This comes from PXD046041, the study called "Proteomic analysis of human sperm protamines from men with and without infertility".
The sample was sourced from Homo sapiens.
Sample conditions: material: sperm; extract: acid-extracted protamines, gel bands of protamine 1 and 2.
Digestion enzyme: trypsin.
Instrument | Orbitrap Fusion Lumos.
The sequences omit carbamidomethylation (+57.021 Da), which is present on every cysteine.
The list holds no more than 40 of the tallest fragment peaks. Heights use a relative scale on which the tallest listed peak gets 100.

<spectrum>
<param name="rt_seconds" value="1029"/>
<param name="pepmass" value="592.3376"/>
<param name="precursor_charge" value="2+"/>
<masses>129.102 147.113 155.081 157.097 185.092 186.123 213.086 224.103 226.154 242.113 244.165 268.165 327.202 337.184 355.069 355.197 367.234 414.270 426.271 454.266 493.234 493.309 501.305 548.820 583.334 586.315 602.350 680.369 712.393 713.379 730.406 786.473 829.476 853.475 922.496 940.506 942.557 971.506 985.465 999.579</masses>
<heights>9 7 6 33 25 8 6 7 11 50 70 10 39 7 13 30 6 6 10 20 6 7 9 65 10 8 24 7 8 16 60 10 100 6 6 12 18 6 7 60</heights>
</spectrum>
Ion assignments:
129.102 y1-H2O
147.113 y1
155.081 PG internal
157.097 a2
185.092 b2
224.103 b3-H2O
226.154 y2-H2O
242.113 b3
244.165 y2
268.165 PGL internal
327.202 a4
337.184 b4-H2O
355.197 b4
367.234 PGLV internal
414.270 y4
426.271 a5
454.266 b5
501.305 y5
548.820 y11 2+
583.334 p-H2O 2+
602.350 y6
712.393 y7-H2O
713.379 y7-NH3
730.406 y7
829.476 y8
922.496 b10-H2O
940.506 b10
942.557 y9
999.579 y10
Best hit: SPGLVQTSGLPK 0.99
Elemental formula: C52H90N14O17 | Calculated mass: 1182.6608 Da | Intensity explained: 90% | Cleavages seen: 10 of 11 | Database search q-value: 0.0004 | Protein match: Uncharacterized protein SPEM3 (SPEM3, A0A1B0GUW6) | Species: Homo sapiens | Precursor neutral mass: 1182.661 Da | Stretches of unproven order: G9-L10